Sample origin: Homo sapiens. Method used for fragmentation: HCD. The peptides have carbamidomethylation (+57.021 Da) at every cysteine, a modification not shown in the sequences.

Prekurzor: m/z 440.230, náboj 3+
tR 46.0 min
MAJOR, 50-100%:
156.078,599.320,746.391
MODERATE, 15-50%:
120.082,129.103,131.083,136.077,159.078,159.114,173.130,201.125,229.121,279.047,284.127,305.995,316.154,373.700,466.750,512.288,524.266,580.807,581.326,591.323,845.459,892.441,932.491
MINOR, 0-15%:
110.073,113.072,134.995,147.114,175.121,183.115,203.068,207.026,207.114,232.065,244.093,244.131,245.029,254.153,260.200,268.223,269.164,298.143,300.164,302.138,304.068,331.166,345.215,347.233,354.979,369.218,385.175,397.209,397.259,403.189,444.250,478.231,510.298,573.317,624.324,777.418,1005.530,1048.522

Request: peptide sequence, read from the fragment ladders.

Precursor neutral mass is 1317.668 Da (m/z 440.230, charge state 3+).

y ions, from the C-terminus, starting at water plus a proton (19.018):
y1 156.078: +137.060 = H
y2 269.164: +113.086 = L/I
y3 397.259: +128.095 = K
y4 512.288: +115.029 = D
y5 599.320: +87.032 = S
y6 746.391: +147.071 = F
y7 845.459: +99.068 = V
y8 932.491: +87.032 = S
From the last y ion up to MH+: 386.18 = an unresolved gap

That gives [gap 386.18]SVFSDKLH; these steps do not settle the rest. L = Leu or Ile.

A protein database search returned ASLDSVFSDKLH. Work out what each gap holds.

Gap 386.18 -> ASLD (386.180)
Calculated mass 1317.656 Da; observed 1317.668 Da.

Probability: 99%
Annotated peaks: {"110.073": "imm. H", "120.082": "imm. F", "131.083": "a2", "156.078": "y1", "159.078": "b2", "173.130": "int. SL-CO", "183.115": "int. SL-H2O", "201.125": "int. SL", "203.068": "int. DS", "229.121": "int. LD", "244.131": "int. DK", "254.153": "b3-H2O", "269.164": "y2", "284.127": "int. DSV-H2O", "298.143": "int. SLD-H2O", "300.164": "y5++", "302.138": "int. DSV", "316.154": "int. SLD", "331.166": "int. SDK", "373.700": "y6++", "397.259": "y3", "403.189": "int. SLDS", "444.250": "int. SDKL", "466.750": "y8++", "478.231": "int. FSDK", "512.288": "y4", "524.266": "y9++", "580.807": "y10++", "599.320": "y5", "624.324": "y11++", "746.391": "y6", "845.459": "y7", "932.491": "y8"}